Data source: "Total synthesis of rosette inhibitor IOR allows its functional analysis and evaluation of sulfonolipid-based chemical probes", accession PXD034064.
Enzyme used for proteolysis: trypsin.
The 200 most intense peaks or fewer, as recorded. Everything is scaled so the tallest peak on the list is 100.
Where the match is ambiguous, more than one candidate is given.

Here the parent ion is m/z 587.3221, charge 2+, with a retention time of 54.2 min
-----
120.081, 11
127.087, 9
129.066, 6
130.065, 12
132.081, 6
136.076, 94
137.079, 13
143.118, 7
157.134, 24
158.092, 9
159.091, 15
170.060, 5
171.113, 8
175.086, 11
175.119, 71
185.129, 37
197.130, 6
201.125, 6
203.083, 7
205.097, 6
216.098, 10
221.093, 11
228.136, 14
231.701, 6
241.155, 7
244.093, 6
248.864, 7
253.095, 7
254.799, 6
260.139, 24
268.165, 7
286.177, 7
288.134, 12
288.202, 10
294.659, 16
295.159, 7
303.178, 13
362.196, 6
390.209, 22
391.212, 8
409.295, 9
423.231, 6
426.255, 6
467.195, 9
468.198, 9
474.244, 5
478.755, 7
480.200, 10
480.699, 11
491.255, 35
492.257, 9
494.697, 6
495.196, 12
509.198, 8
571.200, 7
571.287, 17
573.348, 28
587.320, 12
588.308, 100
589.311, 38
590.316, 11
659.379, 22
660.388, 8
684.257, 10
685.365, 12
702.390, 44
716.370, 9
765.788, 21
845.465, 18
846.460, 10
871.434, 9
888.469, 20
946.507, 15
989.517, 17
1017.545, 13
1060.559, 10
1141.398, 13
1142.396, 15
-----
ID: IATWENK[+43.0058]LR - 90%
Mods: carbamylation on K7 | Elemental formula: C52H84N16O15 | Precursor mass error: -0.5 ppm | Bonds covered: 7 of 8 | Protein: Dynein (PTSG_01256, F2TZT8)
Ion assignments: {"157.134": "a2+", "158.092": "y1-NH3+", "159.091": "imm. W", "175.119": "y1+", "185.129": "b2+", "268.165": "b3-H2O+", "286.177": "b3+", "288.202": "y2+", "573.348": "y4+", "587.320": "p++", "685.365": "y5-NH3+", "702.390": "y5+", "888.469": "y6+", "989.517": "y7+", "1060.559": "y8+"}